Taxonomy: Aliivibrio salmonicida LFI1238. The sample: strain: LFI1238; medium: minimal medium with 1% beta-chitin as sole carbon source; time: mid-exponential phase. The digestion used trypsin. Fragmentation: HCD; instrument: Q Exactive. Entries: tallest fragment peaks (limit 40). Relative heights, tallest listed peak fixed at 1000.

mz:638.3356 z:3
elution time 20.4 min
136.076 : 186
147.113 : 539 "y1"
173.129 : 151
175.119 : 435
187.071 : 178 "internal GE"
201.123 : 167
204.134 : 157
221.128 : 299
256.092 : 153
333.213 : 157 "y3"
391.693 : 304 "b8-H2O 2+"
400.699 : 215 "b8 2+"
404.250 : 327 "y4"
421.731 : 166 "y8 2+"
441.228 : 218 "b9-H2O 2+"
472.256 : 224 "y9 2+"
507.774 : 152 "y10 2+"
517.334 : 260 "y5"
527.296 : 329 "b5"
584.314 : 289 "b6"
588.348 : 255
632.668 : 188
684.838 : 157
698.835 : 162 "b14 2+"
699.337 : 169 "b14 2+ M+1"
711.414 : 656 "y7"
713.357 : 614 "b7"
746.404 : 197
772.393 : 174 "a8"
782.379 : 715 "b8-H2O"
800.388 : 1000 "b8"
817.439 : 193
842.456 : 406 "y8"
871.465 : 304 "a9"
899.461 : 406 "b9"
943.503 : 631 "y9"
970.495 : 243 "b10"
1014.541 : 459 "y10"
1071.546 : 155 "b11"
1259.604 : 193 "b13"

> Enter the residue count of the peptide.
Length: 19 residues.

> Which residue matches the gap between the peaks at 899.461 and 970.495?
The interval measures 71.034 and matches alanine (A), residue mass 71.037.

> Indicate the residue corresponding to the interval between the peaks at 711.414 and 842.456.
Spacing 131.042 -> methionine (M), residue mass 131.040.

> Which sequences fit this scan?
RIAGEGESVATMGHLASVK (near certain, 99%)

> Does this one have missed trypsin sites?
1 skipped, after R1.

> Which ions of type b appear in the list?
b5, b6, b7, b8, b9, b10, b11, b13 and b14.

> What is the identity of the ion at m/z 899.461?
The signal at m/z 899.461 corresponds to b9, namely the first 9 residues (RIAGEGESV), charge 1+.